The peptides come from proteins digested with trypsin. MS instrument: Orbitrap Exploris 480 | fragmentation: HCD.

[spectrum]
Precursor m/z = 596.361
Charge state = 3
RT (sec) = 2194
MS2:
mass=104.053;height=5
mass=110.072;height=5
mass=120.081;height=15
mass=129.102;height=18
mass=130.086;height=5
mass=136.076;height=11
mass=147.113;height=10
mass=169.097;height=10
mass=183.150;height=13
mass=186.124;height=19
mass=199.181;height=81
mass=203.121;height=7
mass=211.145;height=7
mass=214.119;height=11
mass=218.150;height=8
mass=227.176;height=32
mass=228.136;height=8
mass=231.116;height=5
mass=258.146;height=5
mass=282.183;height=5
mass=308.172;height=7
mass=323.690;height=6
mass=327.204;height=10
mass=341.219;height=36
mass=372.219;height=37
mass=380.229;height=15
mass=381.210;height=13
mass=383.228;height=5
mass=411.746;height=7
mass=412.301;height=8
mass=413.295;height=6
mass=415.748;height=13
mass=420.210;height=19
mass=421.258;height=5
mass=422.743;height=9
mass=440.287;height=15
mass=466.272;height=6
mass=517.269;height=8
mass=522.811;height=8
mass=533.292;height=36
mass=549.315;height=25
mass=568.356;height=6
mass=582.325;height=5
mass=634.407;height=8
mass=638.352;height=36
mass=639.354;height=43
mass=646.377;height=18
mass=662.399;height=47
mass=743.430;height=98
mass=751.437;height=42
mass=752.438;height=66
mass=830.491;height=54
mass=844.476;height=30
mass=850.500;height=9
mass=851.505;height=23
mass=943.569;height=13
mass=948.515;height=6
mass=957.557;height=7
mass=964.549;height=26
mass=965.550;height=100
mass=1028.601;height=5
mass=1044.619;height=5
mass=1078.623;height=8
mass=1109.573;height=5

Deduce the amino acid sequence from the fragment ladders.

The precursor has m/z 596.361 and charge 3+, which gives a neutral mass of 1786.061 Da.

y series read C-terminus first; origin at water plus a proton (19.018):
y1 147.113: +128.095 = K
y 420.210: +273.097 = a mass that would fit S + W
y 533.292: +113.082 = L/I
y 646.377: +113.085 = L/I
y 743.430: +97.053 = P
y 844.476: +101.046 = T
y 957.557: +113.081 = L/I
y 1028.601: +71.044 = A
The gap from the last y ion to the whole peptide (MH+) is 758.47, which corresponds to a stretch that the mass alone does not identify

The b series is read from the N-terminus and starts from a proton (1.007):
b 308.172: +307.165 = a stretch that the mass alone does not identify
b 421.258: +113.086 = L/I
b 549.315: +128.057 = Q
b 662.399: +113.084 = L/I
b 830.491: +168.092 = a mass that would fit A + P
b 943.569: +113.078 = L/I
b 1044.619: +101.050 = T

b 662.399 plus y 1028.601 differs from the neutral mass plus two protons by 97.08 = P

What the steps support is <307.165>LQLPALTPLL<273.097>K; they leave the rest open. L stands for leucine or isoleucine, which have the same mass.

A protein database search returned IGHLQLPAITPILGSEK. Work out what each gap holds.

Gap 307.165 -> IGH (307.164)
Gap 273.097 -> GSE (273.096)
Total: 1786.035 Da calculated, 1786.061 Da from the precursor.

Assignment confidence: probable
Peak labels: [(110.072, "immonium H"), (129.102, "y1-H2O"), (130.086, "y1-NH3"), (147.113, "y1"), (258.146, "y2-H2O"), (282.183, "int. LPA"), (308.172, "b3"), (323.690, "y6^2+"), (372.219, "y7^2+"), (380.229, "b7^2+"), (383.228, "int. PAIT"), (415.748, "b8^2+"), (420.210, "y4"), (421.258, "b4"), (422.743, "y8^2+"), (522.811, "b10^2+"), (533.292, "y5"), (549.315, "b5"), (634.407, "a6"), (646.377, "y6"), (662.399, "b6"), (743.430, "y7"), (830.491, "b8"), (844.476, "y8"), (943.569, "b9"), (957.557, "y9"), (1028.601, "y10"), (1044.619, "b10")]